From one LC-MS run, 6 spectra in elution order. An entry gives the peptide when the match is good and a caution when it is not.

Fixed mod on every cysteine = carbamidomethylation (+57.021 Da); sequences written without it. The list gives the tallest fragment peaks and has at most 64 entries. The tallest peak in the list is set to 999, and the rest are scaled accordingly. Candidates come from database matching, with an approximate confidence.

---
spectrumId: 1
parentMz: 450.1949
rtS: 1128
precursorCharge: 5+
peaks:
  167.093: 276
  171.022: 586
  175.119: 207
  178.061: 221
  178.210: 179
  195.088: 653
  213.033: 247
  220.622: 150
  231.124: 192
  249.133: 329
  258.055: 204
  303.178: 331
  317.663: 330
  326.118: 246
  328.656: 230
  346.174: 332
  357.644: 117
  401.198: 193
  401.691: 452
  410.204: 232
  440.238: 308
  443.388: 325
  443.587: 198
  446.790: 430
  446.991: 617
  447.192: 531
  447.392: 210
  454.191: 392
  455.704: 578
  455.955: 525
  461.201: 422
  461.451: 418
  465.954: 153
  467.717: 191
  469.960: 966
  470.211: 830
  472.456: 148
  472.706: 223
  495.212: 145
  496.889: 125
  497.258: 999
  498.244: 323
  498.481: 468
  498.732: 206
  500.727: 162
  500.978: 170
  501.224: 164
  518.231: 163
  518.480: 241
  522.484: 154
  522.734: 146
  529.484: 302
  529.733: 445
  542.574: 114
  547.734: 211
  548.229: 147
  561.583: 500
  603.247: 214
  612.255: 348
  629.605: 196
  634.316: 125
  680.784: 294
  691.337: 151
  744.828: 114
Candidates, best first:
* CN(-nh3)LGHGHKHECDQGHGHQR | 0.70
* other | 0.30
Matched peaks:
m/z 497.26: y4
m/z 446.99: precursor-NH3^5+i
m/z 447.19: precursor-NH3^5+2i
m/z 561.58: y14^3
m/z 401.69: y7-NH3^2
m/z 446.79: precursor-NH3^5
m/z 454.19: y11^3
m/z 612.26: y10^2
m/z 346.17: y6^2
m/z 303.18: y2
m/z 317.66: y5^2
m/z 249.13: y4^2
m/z 440.24: y3
m/z 680.78: y11^2
m/z 410.20: y7^2
m/z 603.25: b16^3
m/z 547.73: y9^2
m/z 447.39: precursor-NH3^5+3i
m/z 175.12: y1
m/z 258.06: b2
m/z 467.72: y8^2
m/z 691.34: y6
m/z 220.62: y3^2
m/z 496.89: y12^3
m/z 634.32: y5
m/z 542.57: y13^3
m/z 744.83: y12^2

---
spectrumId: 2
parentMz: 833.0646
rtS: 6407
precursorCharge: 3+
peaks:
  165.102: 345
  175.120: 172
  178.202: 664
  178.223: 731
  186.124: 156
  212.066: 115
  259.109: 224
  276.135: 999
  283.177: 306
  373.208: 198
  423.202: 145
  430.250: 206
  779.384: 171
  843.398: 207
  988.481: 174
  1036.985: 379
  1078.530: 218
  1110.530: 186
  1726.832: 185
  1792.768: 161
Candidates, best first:
* FQFPGKPGTYTGEELCTM(ox)FIR via the M+2 peak | 0.80
* FQFPGKP(ox)GTYTGEELCTMFIR via the M+2 peak | 0.05
* other | 0.15
Positional isomers that this scan does not fully resolve.
Matched peaks (best match):
m/z 276.14: b2
m/z 1036.99: y18^2
m/z 283.18: int(PGK)
m/z 259.11: b2-NH3
m/z 1078.53: y19-CH4SO^2
m/z 843.40: y6
m/z 1110.53: y19^2
m/z 988.48: y17^2
m/z 175.12: y1
m/z 779.38: y6-CH4SO
m/z 186.12: int(GK)
m/z 423.20: b3

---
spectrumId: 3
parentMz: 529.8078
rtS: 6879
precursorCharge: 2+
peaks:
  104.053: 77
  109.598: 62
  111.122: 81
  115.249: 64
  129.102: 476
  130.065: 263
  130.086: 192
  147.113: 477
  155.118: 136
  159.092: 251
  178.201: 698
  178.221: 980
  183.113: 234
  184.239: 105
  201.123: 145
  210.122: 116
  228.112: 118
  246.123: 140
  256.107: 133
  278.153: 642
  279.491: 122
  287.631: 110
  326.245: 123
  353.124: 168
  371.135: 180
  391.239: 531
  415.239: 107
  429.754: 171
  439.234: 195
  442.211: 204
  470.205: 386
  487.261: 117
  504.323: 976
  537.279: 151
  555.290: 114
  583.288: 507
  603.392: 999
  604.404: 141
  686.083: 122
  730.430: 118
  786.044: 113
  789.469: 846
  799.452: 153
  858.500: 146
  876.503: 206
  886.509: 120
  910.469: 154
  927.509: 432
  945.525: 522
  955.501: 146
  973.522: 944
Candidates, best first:
* LSS(-h2o)WVLLMK | 0.65
* LS(-h2o)SWVLLMK | 0.25
Positional isomers that this scan does not fully resolve.
Matched peaks (best match):
m/z 603.39: y5
m/z 504.32: y4
m/z 789.47: y6
m/z 278.15: y2
m/z 391.24: y3
m/z 945.53: y8
m/z 147.11: y1
m/z 129.10: y1-H2O
m/z 927.51: y8-H2O
m/z 159.09: W immonium
m/z 183.11: b2-H2O
m/z 442.21: int(SS(-h2o)WV)
m/z 130.09: y1-NH3
m/z 429.75: y7^2
m/z 537.28: b5-H2O
m/z 858.50: y7
m/z 201.12: b2
m/z 256.11: int(S(-h2o)W)
m/z 326.25: int(VLL)
m/z 228.11: int(S(-h2o)W-CO)
m/z 555.29: b5
m/z 104.05: M immonium

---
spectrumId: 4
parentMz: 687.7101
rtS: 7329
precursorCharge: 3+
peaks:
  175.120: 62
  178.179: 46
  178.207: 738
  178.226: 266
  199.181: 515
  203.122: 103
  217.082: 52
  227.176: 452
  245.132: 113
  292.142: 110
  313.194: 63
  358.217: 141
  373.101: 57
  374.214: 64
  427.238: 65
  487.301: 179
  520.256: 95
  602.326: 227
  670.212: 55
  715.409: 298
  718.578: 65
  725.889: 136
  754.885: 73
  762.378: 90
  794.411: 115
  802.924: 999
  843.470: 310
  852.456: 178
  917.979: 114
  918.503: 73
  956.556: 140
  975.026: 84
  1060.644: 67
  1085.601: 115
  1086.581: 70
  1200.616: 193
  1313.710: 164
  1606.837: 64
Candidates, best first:
* ILMVPGHLDEIQLDIQAR | 0.99
Matched peaks:
m/z 802.92: y14^2
m/z 199.18: a2
m/z 227.18: b2
m/z 843.47: y7
m/z 715.41: y6
m/z 602.33: y5
m/z 1200.62: y10
m/z 487.30: y4
m/z 852.46: y15^2
m/z 1313.71: y11
m/z 358.22: b3
m/z 956.56: y8
m/z 725.89: y12^2
m/z 794.41: y14-NH3^2
m/z 1085.60: y9
m/z 917.98: y16^2
m/z 245.13: int(LM)
m/z 292.14: int(PGH)
m/z 520.26: int(PGHLD)
m/z 374.21: y3
m/z 175.12: y1

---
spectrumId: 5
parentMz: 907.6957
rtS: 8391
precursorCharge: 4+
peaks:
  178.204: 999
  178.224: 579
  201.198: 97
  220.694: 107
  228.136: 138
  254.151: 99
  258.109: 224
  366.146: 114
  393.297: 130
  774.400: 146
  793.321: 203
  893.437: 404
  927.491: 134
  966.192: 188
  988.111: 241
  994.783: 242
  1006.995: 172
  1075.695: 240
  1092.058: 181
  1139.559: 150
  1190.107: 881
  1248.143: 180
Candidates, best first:
* ECVGFEAVQEVPVGLVQPASAALYDYYNPERR via the M+1 peak | 0.60
* other | 0.40
Matched peaks:
m/z 1190.11: y21^2
m/z 893.44: y15^2
m/z 793.32: b7
m/z 1092.06: y19^2
m/z 1007.00: y17^2
m/z 254.15: int(PVG)

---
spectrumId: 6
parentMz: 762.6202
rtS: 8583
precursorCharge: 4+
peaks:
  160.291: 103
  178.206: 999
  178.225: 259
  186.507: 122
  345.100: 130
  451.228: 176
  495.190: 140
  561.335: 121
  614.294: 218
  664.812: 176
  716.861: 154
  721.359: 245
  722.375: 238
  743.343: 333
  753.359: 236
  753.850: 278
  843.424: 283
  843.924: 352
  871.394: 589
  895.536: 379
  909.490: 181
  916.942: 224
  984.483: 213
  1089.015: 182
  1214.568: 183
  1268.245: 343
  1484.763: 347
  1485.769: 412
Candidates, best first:
* YDKNQDVHTINLPFFETLQEYFER via the M+1 peak | 0.90
Matched peaks:
m/z 871.39: y6
m/z 843.92: b14^2+i
m/z 743.34: y5
m/z 843.42: b14^2
m/z 721.36: b12^2
m/z 916.94: b15^2
m/z 614.29: y4
m/z 984.48: y7
m/z 1214.57: b10
m/z 664.81: b11^2
m/z 451.23: y3

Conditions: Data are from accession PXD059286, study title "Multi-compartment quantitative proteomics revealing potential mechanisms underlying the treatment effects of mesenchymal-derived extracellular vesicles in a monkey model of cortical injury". The sample analysed here came from Macaca mulatta. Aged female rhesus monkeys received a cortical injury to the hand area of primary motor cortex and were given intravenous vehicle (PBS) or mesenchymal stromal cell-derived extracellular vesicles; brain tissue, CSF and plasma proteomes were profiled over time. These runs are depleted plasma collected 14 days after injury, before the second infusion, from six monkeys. Experimental condition: material: depleted plasma; health: cortical injury of primary motor cortex; time: 14 days after injury (before second infusion). enzyme=trypsin. The fragmentation method was HCD, and the measurements were made on Orbitrap Fusion Lumos.